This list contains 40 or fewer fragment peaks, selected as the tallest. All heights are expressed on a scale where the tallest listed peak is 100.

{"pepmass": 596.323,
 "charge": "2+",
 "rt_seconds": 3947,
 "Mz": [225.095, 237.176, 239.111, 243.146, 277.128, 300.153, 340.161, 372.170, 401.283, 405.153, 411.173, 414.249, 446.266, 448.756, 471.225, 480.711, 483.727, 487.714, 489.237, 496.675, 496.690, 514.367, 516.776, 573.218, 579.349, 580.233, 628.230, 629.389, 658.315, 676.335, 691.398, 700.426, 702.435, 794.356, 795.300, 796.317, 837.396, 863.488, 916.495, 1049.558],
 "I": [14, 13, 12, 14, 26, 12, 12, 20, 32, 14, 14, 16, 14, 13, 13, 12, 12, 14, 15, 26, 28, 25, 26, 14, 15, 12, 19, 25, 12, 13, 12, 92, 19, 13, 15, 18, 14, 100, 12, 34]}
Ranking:
1. AAWYADLLLR [0.99]
Modified residues: none | Chemical formula: C57H86N14O14 | Matched intensity: 41% | Termini: one end was not made by the enzyme | Order not shown by the fragments: L8-R10
Ion assignments: y7 863.488, y6 700.426, y8 1049.558, y3 401.283, y8-NH3^2+ 516.776, y4 514.367, y5 629.389, internal-ADL 300.153

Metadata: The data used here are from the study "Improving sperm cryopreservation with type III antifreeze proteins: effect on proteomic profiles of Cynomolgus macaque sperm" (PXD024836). Sample details: organism: Macaca fascicularis; material: sperm. Protein digestion was performed with trypsin. The instrument used was timsTOF Pro.